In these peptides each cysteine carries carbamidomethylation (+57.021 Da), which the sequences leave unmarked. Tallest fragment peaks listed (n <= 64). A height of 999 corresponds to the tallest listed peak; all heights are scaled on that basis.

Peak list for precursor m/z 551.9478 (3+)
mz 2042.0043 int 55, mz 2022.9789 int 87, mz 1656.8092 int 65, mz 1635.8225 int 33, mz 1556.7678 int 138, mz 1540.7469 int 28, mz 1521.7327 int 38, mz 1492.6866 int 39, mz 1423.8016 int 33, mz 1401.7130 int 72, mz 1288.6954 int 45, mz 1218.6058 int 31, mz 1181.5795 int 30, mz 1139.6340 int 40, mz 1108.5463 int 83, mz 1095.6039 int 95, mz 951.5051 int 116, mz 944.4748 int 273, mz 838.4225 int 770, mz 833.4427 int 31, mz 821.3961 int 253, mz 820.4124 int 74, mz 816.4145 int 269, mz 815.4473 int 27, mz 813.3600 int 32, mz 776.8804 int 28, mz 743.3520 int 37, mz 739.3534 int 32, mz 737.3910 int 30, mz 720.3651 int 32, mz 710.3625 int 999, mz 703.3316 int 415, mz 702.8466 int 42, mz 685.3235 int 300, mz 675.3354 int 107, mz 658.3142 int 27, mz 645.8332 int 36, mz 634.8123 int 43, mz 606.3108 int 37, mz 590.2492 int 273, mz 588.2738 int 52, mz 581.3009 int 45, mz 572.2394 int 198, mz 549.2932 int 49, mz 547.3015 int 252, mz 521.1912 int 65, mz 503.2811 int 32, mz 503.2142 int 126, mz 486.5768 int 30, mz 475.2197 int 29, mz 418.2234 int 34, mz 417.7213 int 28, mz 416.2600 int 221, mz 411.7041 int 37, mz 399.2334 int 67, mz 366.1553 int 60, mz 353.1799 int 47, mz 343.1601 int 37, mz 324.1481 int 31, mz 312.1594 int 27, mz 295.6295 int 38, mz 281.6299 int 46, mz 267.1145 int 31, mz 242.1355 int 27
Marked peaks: y(3) +LQR = 416.2600, y(4) +M = 547.3015, y(5) +Y = 710.3625, y(6) +Q = 838.4225, y(7) +I = 951.5051, y(12) = 1556.7678, b(3) +PHM = 366.1553, b(4) +H = 503.2142, b(5) +S = 590.2492, b(5)++ = 295.6295, b(6) +I = 703.3316, b(7) +I = 816.4145, b(8) +Q = 944.4748, y(3)-NH3 = 399.2334, y(6)-NH3 = 821.3961, y(11)-H2O = 1401.7130, b(5)-H2O = 572.2394, b(6)-H2O = 685.3235, b(6)-H2O++ = 343.1601, a(4) = 475.2197, a(6) = 675.3354
Rank 1: PHMHSIIQYMLQR
Certainty: 0.99
Other contenders: nothing close
Molecular formula: C73H116N22O18S2
Error: -3.8 ppm
Matched intensity: 74%
Bond coverage: 9 of 12
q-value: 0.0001
Source protein: Transportin-2 (Tnpo2, Q99LG2)
Position in protein: 250-262
Protein's organism: Mus musculus
Neutral mass: 1652.822 Da
Order not fixed by the main ion series: H2-M3, L11-R13

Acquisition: The sample was obtained from Mus musculus. Sample conditions: treatment: proximity-dependent biotinylation of Lima1 interactors; extract: anti-biotin antibody enrichment of biotinylated peptides. Digestion of the proteins employed trypsin. Mass spectrometer: timsTOF Pro. The software merged each recognised isotope cluster into one peak at charge 1.